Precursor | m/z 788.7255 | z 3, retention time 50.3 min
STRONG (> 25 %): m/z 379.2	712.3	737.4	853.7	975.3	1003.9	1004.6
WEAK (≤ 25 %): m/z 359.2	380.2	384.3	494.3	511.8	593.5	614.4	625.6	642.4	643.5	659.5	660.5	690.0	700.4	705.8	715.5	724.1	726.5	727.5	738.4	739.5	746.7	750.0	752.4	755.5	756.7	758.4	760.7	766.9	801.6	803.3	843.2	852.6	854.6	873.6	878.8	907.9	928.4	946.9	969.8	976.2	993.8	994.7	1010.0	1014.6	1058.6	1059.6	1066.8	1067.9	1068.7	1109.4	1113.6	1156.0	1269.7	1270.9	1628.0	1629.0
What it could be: unknown
Neutral mass: 2363.155 Da

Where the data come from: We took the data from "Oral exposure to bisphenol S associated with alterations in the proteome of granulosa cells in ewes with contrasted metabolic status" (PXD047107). The sample was obtained from Ovis aries. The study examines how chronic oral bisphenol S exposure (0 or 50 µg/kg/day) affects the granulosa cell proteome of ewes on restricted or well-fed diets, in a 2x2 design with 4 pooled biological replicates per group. Sample conditions: strain: Ile-de-France; material: granulosa cells from preovulatory follicles; fraction: gel band 2. Proteolytic enzyme: trypsin. These spectra were measured on LTQ Orbitrap Velos. Fragment tolerance: 0.5 m/z.